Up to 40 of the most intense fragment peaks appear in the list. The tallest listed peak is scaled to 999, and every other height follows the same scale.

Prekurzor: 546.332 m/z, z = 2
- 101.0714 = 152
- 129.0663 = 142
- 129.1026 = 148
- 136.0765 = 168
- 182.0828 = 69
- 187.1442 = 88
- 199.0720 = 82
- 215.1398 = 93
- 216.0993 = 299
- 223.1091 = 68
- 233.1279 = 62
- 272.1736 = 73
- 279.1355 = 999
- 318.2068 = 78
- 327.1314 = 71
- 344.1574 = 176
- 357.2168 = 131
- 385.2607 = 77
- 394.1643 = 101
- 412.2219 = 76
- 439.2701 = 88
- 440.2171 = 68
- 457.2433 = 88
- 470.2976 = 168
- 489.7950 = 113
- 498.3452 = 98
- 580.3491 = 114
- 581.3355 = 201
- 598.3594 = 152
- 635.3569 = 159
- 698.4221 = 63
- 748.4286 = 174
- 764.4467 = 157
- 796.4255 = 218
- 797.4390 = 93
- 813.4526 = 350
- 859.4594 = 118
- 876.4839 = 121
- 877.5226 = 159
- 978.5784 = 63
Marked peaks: 187.1442 a2, 215.1398 b2, 272.1736 y2, 318.2068 y5^2, 385.2607 y3, 439.2701 y7^2, 489.7950 y8^2, 498.3452 y4, 764.4467 y6, 877.5226 y7, 978.5784 y8
Ranking:
- ITIEHILPR, 0.90
PTMs: none
Elemental formula: C50H86N14O13
Cleavage: one end was not made by the enzyme
Order taken from the database: P8-R9

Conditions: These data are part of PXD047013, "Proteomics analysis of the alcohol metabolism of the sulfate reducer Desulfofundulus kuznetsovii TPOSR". The analysed material came from Desulfofundulus sp. TPOSR. Sample details: strain: TPOSR (DSM 110707); genome: GCF_011393055.1; material: cells; treatment: methanol (20 mM) as electron donor; time: mid-exponential phase. Peptides were produced with trypsin as the protease. Which instrument and fragmentation? Orbitrap Exploris 480 and HCD.